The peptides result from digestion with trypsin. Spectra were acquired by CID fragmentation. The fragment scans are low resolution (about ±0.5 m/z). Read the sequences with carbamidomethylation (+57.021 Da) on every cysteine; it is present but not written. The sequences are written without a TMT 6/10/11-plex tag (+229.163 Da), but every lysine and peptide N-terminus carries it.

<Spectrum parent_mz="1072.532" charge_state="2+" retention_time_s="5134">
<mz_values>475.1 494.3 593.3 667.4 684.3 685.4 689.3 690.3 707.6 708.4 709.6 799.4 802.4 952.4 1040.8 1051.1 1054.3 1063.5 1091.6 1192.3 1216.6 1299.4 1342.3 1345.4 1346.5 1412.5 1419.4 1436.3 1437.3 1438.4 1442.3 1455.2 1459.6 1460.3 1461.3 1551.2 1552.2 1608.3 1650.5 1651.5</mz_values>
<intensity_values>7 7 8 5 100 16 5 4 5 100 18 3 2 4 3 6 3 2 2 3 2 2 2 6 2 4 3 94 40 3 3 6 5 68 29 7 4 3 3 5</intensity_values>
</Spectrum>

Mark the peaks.
y6 = 684.3, y7 +D = 799.4, y10 +TYE = 1192.3, y12 +PF = 1436.3, y14 +VD = 1650.5, b2 +TY = 494.3, b3 +V = 593.3, b4 +D = 708.4, b6 +PF = 952.4, b8 +TY = 1216.6, b9 +E = 1345.4, b10 +D = 1460.3, prec-H2O++ = 1063.5, y6 isotope = 685.4, b9 isotope = 1346.5, y12 isotope = 1437.3, b10 isotope = 1461.3

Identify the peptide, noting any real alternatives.
TYVDPFTYEDPNQAVR
Certainty: 0.99
Alternative assignments: none found